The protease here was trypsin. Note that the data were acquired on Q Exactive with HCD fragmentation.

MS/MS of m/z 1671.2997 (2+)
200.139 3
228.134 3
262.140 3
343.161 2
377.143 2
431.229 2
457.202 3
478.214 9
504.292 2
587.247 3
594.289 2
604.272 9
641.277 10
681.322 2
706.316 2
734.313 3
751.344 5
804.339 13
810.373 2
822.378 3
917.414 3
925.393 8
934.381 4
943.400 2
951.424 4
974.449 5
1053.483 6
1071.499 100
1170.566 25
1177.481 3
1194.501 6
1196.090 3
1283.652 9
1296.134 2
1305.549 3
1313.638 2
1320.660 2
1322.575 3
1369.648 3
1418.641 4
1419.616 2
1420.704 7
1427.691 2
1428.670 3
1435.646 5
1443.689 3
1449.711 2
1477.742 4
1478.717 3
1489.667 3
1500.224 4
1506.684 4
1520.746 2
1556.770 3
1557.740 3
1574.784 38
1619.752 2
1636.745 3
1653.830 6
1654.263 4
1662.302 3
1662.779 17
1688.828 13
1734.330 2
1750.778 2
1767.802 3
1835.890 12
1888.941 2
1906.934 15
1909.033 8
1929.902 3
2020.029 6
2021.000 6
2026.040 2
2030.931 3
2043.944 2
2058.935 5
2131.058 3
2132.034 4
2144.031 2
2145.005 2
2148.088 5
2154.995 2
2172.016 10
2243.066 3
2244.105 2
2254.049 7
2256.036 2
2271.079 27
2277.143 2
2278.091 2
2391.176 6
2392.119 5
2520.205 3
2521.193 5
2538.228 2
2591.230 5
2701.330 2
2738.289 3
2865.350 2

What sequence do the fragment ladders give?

The 2+ precursor at m/z 1671.2997 corresponds to a neutral mass of 3340.585 Da.

Take water plus a proton (19.018) as the start and read the y series from the C-terminus:
y2 262.140: +243.122 = tentatively D + K, or R + S, order unknown
y4 478.214: +216.074 = tentatively D + T, or E + S, order unknown
y5 641.277: +163.063 = Y
y6 804.339: +163.062 = Y
y7 917.414: +113.075 = L/I
y8 974.449: +57.035 = G
y9 1071.499: +97.050 = P
y10 1170.566: +99.067 = V
y11 1283.652: +113.086 = L/I
y12 1420.704: +137.052 = H
y13 1477.742: +57.038 = G
y14 1574.784: +97.042 = P
y15 1688.828: +114.044 = N
y16 1835.890: +147.062 = F
y17 1906.934: +71.044 = A
y18 2020.029: +113.095 = L/I
y19 2148.088: +128.059 = Q
y20 2277.143: +129.055 = E
y21 2391.176: +114.033 = N
y22 2520.205: +129.029 = E
y23 2591.230: +71.025 = A
y24 2738.289: +147.059 = F
From the last y ion to the whole peptide (MH+): 603.30 = residues not identified by this step

The b series is read from the N-terminus and starts from a proton (1.007):
b2 228.134: +227.127 = tentatively A + R, or L/I + N, or Q + V, order unknown
b3 343.161: +115.027 = D
b4 457.202: +114.041 = N
b5 604.272: +147.070 = F
b6 751.344: +147.072 = F
b7 822.378: +71.034 = A
b8 951.424: +129.046 = E
b10 1194.501: +243.077 = tentatively D + Q, or E + N, order unknown
b11 1322.575: +128.074 = Q
b12 1435.646: +113.071 = L/I
b13 1506.684: +71.038 = A
b15 1767.802: +261.118 = tentatively F + N, order unknown
b? 2058.935: +291.133 = tentatively Q + Y, order unknown
b? 2172.016: +113.081 = L/I
b? 2271.079: +99.063 = V
b? 2538.228: +267.149 = residues not identified by this step

Combined: {227.127}DNFFAENEQLAFNPGHLVPGLYY{216.074}{243.122}. These steps give only the mass of each gap. L = Leu or Ile.

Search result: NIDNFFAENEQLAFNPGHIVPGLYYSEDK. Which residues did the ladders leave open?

227.127 Da is NI, whose residues add up to 227.127.
216.074 Da is SE, whose residues add up to 216.075.
243.122 Da is DK, whose residues add up to 243.122.
The peptide's calculated mass is 3340.568 Da.

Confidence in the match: confident
Matched peaks: y2 +DK at 262.140; y4 +SE at 478.214; y5 +Y at 641.277; y6 +Y at 804.339; y7 +L at 917.414; y8 +G at 974.449; y9 +P at 1071.499; y10 +V at 1170.566; y11 +I at 1283.652; y12 +H at 1420.704; y13 +G at 1477.742; y14 +P at 1574.784; y15 +N at 1688.828; y16 +F at 1835.890; y17 +A at 1906.934; y18 +L at 2020.029; y19 +Q at 2148.088; y20 +E at 2277.143; y21 +N at 2391.176; y21²⁺ at 1196.090; y22 +E at 2520.205; y23 +A at 2591.230; y23²⁺ at 1296.134; y24 +F at 2738.289; y24²⁺ at 1369.648; y26²⁺ +NF at 1500.224; y27²⁺ +D at 1557.740; b2 +NI at 228.134; b3 +D at 343.161; b4 +N at 457.202; b5 +F at 604.272; b6 +F at 751.344; b7 +A at 822.378; b8 +E at 951.424; b10 +NE at 1194.501; b11 +Q at 1322.575; b12 +L at 1435.646; b13 +A at 1506.684; b15 +FN at 1767.802; b18 +PGH at 2058.935; b19 +I at 2172.016; b20 +V at 2271.079; b23 +PGL at 2538.228; b24 +Y at 2701.330; y9-H2O at 1053.483; y14-H2O at 1556.770; y17-H2O at 1888.941; y19-NH3 at 2131.058; b5-NH3 at 587.247; b6-NH3 at 734.313; b8-NH3 at 934.381; b10-NH3 at 1177.481; b11-NH3 at 1305.549; b12-NH3 at 1418.641; b13-NH3 at 1489.667; b14-NH3 at 1636.745; b15-NH3 at 1750.778; b19-NH3 at 2154.995; b20-NH3 at 2254.049; b23-NH3 at 2521.193; a2 at 200.139; a18 at 2030.931; a19 at 2144.031; precursor-H2O²⁺ at 1662.302; precursor-NH3²⁺ at 1662.779; internal DNF at 377.143; internal PGLY at 431.229; internal PGHIV at 504.292; internal PGLYY at 594.289; internal PGLYYS at 681.322